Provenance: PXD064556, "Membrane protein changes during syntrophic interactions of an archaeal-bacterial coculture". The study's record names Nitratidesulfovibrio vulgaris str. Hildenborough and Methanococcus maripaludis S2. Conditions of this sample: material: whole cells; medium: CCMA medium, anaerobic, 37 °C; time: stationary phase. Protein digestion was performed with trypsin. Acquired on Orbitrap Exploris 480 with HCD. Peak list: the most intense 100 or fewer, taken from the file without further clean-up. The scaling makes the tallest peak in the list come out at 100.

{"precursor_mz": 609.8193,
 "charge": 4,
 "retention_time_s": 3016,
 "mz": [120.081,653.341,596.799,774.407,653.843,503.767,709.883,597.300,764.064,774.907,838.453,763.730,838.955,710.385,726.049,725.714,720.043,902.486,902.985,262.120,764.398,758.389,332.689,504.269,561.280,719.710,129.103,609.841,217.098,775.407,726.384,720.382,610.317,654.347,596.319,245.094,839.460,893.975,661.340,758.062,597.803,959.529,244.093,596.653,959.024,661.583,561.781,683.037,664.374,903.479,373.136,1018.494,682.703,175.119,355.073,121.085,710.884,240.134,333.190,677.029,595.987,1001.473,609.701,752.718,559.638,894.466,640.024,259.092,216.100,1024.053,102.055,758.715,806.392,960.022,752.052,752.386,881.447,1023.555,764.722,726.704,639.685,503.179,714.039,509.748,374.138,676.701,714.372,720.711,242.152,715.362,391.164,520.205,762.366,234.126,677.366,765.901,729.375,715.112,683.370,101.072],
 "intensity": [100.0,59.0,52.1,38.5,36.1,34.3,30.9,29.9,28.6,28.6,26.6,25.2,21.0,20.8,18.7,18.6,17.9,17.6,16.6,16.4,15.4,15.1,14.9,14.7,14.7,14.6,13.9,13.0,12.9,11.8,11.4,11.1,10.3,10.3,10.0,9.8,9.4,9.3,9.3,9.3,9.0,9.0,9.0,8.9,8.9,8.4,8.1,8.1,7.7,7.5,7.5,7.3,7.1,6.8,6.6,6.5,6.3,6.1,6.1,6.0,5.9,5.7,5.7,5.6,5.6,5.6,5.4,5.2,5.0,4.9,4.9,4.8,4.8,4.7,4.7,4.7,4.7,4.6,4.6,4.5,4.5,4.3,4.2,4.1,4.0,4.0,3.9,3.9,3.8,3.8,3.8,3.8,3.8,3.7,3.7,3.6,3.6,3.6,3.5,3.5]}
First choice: FNEEIQKEIIADVQDWFRR (confident, 99%)
PTMs: none | Formula: C110H166N30O33 | Calculated mass: 2435.2234 Da | Precursor mass error: +10.1 ppm | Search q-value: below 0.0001 | From protein: Formylmethanofuran dehydrogenase, subunit A (fmdA, Q6LZW4) | Protein positions: 538-556 | Organism: Methanococcus maripaludis | Precursor neutral mass: 2435.248 Da | Residues the ladder does not order: V13-D15, W16-R18
Ion assignments: 101.07: imm Q | 102.06: imm E | 120.08: imm F | 121.09: imm F isotope | 175.12: y1 | 216.10: int(NE-CO) | 234.13: a2 | 242.15: int(IQ) | 244.09: int(NE) | 245.09: b2-NH3 | 259.09: int(EE) | 262.12: b2 | 332.69: y4^2+ | 333.19: y4^2+ isotope | 373.14: int(NEE) | 374.14: int(NEE) isotope | 391.16: b3 | 503.18: b4-NH3 | 503.77: y7^2+ | 504.27: y7^2+ isotope | 509.75: b8^2+ | 520.21: b4 | 561.28: y8^2+ | 561.78: y8^2+ isotope | 596.80: y9^2+ | 597.30: y9^2+ isotope | 597.80: y9^2+ 2nd isotope | 639.69: y15^3+ | 640.02: y15^3+ isotope | 653.34: y10^2+ | 653.84: y10^2+ isotope | 654.35: y10^2+ 2nd isotope | 664.37: y4 | 682.70: y16^3+ | 683.04: y16^3+ isotope | 683.37: y16^3+ 2nd isotope | 709.88: y11^2+ | 710.39: y11^2+ isotope | 710.88: y11^2+ 2nd isotope | 725.71: y17^3+ | 726.05: y17^3+ isotope | 726.38: y17^3+ 2nd isotope | 762.37: y5-NH3 | 763.73: y18^3+ | 764.06: y18^3+ isotope | 764.40: y18^3+ 2nd isotope | 774.41: y12^2+ | 774.91: y12^2+ isotope | 775.41: y12^2+ 2nd isotope | 838.45: y13^2+ | 838.96: y13^2+ isotope | 839.46: y13^2+ 2nd isotope | 893.98: y14-NH3^2+ | 902.49: y14^2+ | 902.99: y14^2+ isotope | 903.48: y14^2+ 2nd isotope | 959.02: y15^2+ | 959.53: y15^2+ isotope | 1018.49: b8 | 1023.56: y16^2+ | 1024.05: y16^2+ isotope